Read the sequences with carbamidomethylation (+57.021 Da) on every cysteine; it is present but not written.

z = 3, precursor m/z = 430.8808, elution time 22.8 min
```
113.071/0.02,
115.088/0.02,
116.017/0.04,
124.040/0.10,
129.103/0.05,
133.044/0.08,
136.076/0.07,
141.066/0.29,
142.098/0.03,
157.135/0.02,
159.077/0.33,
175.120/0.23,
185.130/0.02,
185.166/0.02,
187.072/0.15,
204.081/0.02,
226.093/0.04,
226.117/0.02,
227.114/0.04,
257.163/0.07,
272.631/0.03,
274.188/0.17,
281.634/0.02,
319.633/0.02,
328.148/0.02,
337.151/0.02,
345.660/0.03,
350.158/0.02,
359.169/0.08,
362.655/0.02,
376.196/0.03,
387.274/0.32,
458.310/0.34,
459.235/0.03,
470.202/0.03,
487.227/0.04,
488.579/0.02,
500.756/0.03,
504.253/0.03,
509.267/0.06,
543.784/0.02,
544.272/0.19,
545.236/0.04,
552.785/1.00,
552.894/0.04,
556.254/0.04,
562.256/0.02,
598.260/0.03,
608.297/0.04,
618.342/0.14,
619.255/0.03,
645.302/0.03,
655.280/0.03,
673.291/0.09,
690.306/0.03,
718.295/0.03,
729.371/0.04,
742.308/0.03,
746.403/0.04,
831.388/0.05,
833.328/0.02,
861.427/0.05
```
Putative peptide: GESRDQCALVR
ID confidence: confident
Chemical formula: C50H87N19O19S
Precursor mass error: +4.6 ppm
Intensity explained: 73%
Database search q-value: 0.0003
Precursor neutral mass: 1289.621 Da
Matched peaks: 175.120 = y1; 274.188 = y2; 387.274 = y3; 458.310 = y4; 618.342 = y5; 746.403 = y6; 861.427 = y7; 509.267 = y8^2; 552.785 = y9^2; 187.072 = b2; 545.236 = b5; 673.291 = b6; 337.151 = b6^2; 833.328 = b7; 257.163 = y2-17; 729.371 = y6-17; 500.756 = y8-17^2; 543.784 = y9-18^2; 544.272 = y9-17^2; 608.297 = y10-18^2; 655.280 = b6-18; 328.148 = b6-18^2; 159.077 = a2; 645.302 = a6; 157.135 = int(AL-28); 185.130 = int(AL); 359.169 = int(SRD); 487.227 = int(SRDQ); 133.044 = imm C(cam)

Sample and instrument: Organisms in this study: Anolis carolinensis and Pogona vitticeps. Peptides were produced with trypsin as the protease. The fragmentation method was HCD, and the measurements were made on Orbitrap Exploris 480.